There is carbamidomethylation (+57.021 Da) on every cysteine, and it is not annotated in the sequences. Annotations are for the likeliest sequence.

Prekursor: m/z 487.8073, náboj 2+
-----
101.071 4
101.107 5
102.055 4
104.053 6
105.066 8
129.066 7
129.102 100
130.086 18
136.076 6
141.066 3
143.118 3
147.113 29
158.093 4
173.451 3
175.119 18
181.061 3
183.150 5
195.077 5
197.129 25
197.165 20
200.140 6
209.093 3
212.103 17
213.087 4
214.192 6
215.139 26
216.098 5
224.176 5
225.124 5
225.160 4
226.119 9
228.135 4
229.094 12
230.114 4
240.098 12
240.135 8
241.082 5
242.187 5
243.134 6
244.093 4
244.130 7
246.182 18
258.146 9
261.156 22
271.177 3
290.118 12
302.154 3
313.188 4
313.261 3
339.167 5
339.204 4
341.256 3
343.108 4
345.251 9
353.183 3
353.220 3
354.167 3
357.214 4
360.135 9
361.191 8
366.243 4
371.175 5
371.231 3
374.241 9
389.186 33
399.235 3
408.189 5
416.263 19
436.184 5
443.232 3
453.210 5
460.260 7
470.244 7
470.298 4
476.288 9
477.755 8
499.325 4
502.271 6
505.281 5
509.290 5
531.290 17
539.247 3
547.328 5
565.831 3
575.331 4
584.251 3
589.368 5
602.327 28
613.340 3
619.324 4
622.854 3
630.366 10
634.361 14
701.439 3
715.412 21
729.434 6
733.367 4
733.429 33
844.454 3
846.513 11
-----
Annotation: y1 +K at 147.113 | y2 +V at 246.182 | y3 +V at 345.251 | y4 +M at 476.288 | y5 +A at 547.328 | y6 +S at 634.361 | y7 +V at 733.429 | y8 +I at 846.513 | b2 +KI at 242.187 | b3 +V at 341.256 | b5 +SA at 499.325 | b6 +M at 630.366 | b7 +V at 729.434 | y1-H2O at 129.102 | y1-NH3 at 130.086 | y7-H2O at 715.412 | b2-H2O at 224.176 | b2-NH3 at 225.160 | b6-NH3 at 613.340 | a1 at 101.107 | a2 at 214.192 | a3 at 313.261 | a7 at 701.439 | int. VSA-H2O at 240.135 | int. VSA at 258.146 | int. SAM at 290.118 | int. AMV at 302.154 | int. IVSA at 371.231 | int. VSAM at 389.186 | Imm-M at 104.053
Best hit: KIVSAMVVK, 99%
PTMs: none
Elemental formula: C44H83N11O11S
Theoretical neutral mass: 973.5994 Da
Precursor error: +0.6 ppm
Explained intensity: 45%
Bonds covered: 8 of 8
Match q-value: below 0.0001
Taxon: Fusobacterium nucleatum
Precursor neutral mass: 973.600 Da
Further peaks fit a co-eluting peptide: QELADQIR (2+), giving y1 at 175.119 | y3 at 416.263 | y4 at 531.290 | y5 at 602.327 | y7 at 844.454

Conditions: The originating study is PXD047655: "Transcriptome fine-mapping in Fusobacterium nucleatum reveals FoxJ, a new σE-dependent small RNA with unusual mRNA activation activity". organism=Fusobacterium nucleatum subsp. nucleatum ATCC 23726. The protein sample was treated with trypsin for digestion. MS2 spectra: HCD, acquired on Orbitrap Fusion.